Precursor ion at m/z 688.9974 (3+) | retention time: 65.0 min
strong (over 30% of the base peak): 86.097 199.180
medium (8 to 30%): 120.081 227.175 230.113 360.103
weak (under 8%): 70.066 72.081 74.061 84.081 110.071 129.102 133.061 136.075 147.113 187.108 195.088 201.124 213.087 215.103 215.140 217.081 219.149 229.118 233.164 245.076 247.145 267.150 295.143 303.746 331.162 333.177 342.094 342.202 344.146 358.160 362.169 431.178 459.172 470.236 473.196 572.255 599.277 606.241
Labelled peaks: 147.113: y1; 74.061: y1²⁺; 333.177: y3; 470.236: y4; 599.277: y5; 227.175: b2; 342.202: b3; 129.102: y1-H2O; 199.180: a2; 187.108: internal-DV-CO; 195.088: internal-HG; 201.124: internal-LD-CO; 215.103: internal-DV; 215.140: internal-LT; 217.081: internal-TD; 219.149: internal-VF-CO; 229.118: internal-LD; 245.076: internal-DE; 247.145: internal-VF; 267.150: internal-FF-CO; 295.143: internal-FF; 342.094: internal-DED-H2O; 344.146: internal-EDV; 358.160: internal-LDE; 360.103: internal-DED; 362.169: internal-DVF; 459.172: internal-DEDV; 72.081: imm V; 84.081: imm K-NH3; 86.097: imm L/I; 110.071: imm H; 120.081: imm F
Proposed peptides:
1. LLDEDVFFLTGTDEHGEK, fairly confident, 90%
Mods: none; Chemical formula: C92H137N21O33; Theoretical neutral mass: 2063.9688 Da; Matched intensity: 87%; Cleavages seen: 6 of 17; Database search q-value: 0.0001; Order not fixed by the main ion series: E4-D13, G16-E17

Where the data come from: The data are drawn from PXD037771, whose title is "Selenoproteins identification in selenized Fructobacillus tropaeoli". Origin (species): Fructobacillus tropaeoli. Conditions of this sample: strain: CRL 2034; material: cell-free extract; medium: MRSf; time: 24 h growth; extract: size-exclusion chromatography selenium peak fraction, trypsin digest. The protease here was trypsin. Setup: Q Exactive HF, HCD.